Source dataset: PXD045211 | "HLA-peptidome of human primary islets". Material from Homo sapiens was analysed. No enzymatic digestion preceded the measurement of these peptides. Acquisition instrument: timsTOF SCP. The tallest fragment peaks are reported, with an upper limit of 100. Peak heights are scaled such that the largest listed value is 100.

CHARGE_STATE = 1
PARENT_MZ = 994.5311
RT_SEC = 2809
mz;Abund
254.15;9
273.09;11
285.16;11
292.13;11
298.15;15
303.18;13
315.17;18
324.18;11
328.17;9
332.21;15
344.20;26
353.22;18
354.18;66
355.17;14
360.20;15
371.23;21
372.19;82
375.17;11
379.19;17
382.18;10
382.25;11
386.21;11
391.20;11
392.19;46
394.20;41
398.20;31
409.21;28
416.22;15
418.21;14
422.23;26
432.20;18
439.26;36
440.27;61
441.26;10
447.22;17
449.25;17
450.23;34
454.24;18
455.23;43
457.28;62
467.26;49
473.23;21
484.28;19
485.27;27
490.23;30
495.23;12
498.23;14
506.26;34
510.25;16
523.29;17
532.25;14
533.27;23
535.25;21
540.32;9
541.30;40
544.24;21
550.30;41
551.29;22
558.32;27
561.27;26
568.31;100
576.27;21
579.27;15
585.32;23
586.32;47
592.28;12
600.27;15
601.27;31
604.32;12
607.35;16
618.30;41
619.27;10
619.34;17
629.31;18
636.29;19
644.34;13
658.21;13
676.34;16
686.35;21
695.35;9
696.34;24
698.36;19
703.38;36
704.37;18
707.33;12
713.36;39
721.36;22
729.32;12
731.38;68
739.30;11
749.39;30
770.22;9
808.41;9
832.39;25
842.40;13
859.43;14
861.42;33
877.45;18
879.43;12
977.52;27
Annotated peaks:
m/z 409.21: y3
m/z 510.25: y4
m/z 285.16: b3
m/z 372.19: b4
m/z 485.27: b5
m/z 586.32: b6
m/z 749.39: b7
m/z 877.45: b8
m/z 391.20: y3-H2O
m/z 354.18: b4-H2O
m/z 355.17: b4-NH3
m/z 467.26: b5-H2O
m/z 568.31: b6-H2O
m/z 731.38: b7-H2O
m/z 859.43: b8-H2O
m/z 344.20: a4
m/z 457.28: a5
m/z 558.32: a6
m/z 416.22: NSLT internal
m/z 506.26: LTYQ internal
Peptide: GLNSLTYQV (high)
Molecular formula: C44H71N11O15
Mass error: +10.8 ppm
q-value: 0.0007
Source protein: Beta-1,4-galactosyltransferase 1 (B4GALT1, P15291)
Species: Homo sapiens